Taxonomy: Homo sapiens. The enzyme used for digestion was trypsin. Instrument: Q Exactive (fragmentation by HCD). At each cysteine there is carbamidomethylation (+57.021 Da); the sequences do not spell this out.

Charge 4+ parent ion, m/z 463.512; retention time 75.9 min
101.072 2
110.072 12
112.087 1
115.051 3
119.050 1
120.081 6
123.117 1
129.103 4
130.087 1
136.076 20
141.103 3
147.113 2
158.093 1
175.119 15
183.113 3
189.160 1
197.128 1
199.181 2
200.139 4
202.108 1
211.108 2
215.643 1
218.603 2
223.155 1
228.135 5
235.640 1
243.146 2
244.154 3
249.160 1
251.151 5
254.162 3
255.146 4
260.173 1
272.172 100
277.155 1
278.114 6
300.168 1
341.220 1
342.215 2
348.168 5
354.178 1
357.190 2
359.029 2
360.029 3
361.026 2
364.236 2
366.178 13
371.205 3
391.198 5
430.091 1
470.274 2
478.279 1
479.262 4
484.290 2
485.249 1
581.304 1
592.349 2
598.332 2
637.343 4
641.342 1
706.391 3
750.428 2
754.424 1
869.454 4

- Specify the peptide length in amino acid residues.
  Length: 14 residues.

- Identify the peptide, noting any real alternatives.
  INK(+114.04)QIYNLIHLDPR
ID confidence: very strong

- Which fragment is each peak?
  175.119 [y1+] | 272.172 [y2+] | 637.343 [y5+] | 750.428 [y6+] | 228.135 [b2+] | 470.274 [b3+] | 235.640 [b3++] | 598.332 [b4+] | 158.093 [y1-NH3+] | 254.162 [y2-H2O+] | 255.146 [y2-NH3+] | 211.108 [b2-NH3+] | 581.304 [b4-NH3+] | 200.139 [a2+] | 223.155 [int(IH-CO)] | 249.160 [int(IY-CO)] | 251.151 [int(IH)] | 277.155 [int(IY)] | 278.114 [int(YN)] | 341.220 [int(NLI)] | 357.190 [int(NK(+114.04))] | 364.236 [int(LIH)] | 366.178 [int(HLD)] | 371.205 [int(K(+114.04)Q)] | 391.198 [int(IYN)] | 478.279 [int(NLIH)] | 479.262 [int(IHLD)] | 484.290 [int(K(+114.04)QI)] | 485.249 [int(NK(+114.04)Q)] | 101.072 [Imm-Q] | 110.072 [Imm-H] | 112.087 [Imm-R-NH3] | 136.076 [Imm-Y]

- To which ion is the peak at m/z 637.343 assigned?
  The annotation at m/z 637.343 is y5+, which stands for the last 5 residues (HLDPR), charge 1+.

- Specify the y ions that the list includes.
  y1, y2, y5 and y6.